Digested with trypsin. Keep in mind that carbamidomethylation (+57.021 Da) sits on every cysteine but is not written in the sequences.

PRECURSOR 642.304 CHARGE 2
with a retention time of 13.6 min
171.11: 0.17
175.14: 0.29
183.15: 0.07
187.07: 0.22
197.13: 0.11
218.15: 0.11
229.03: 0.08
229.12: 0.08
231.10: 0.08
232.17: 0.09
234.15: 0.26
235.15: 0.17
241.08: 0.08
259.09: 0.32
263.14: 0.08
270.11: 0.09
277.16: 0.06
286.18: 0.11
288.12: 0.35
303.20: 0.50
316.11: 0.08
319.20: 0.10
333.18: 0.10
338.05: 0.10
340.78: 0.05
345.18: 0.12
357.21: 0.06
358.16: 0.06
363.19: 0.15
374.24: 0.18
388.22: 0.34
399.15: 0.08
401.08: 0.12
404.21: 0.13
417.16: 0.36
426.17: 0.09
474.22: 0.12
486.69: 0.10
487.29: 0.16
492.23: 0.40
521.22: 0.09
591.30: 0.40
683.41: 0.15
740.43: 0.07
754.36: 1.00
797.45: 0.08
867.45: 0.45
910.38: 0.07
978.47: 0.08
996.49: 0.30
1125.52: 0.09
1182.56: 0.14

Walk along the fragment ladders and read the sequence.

The precursor, m/z 642.304 with charge state 2+, has neutral mass 1282.593 Da.

y-ion ladder, read starting at the C-terminus, from H2O plus a proton (19.018):
y2 234.15: +215.13 = possibly K + S
y3 363.19: +129.04 = E
y4 492.23: +129.04 = E
y5 591.30: +99.07 = V
y6 754.36: +163.06 = Y
y7 867.45: +113.09 = L/I
y8 996.49: +129.04 = E
y9 1125.52: +129.03 = E
y10 1182.56: +57.04 = G
Between the last y ion and the whole peptide (MH+): 101.04 = T

With a proton (1.007) as the starting point, the b ladder from the N-terminus reads:
b ion 288.12: +287.11 = possibly T + W
b ion 417.16: +129.04 = E

From these steps alone: TGEELYVEE<gap 215.13>. Any L could be I.

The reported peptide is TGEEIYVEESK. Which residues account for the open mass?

SK weighs 215.127, for the gap of 215.13.
Its calculated mass is 1282.593 Da, and the precursor gives 1282.593.

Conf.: very high, 99%
Fragment ions: 187.07 (internal GE), 229.12 (internal VE), 234.15 (y2), 235.15 (internal YV-CO), 241.08 (internal EE-H2O), 259.09 (internal EE), 263.14 (internal YV), 270.11 (b3-H2O), 277.16 (internal IY), 288.12 (b3), 316.11 (internal GEE), 345.18 (y3-H2O), 363.19 (y3), 399.15 (b4-H2O), 417.16 (b4), 474.22 (y4-H2O), 492.23 (y4), 521.22 (internal YVEE), 591.30 (y5), 754.36 (y6), 867.45 (y7), 978.47 (y8-H2O), 996.49 (y8), 1125.52 (y9), 1182.56 (y10)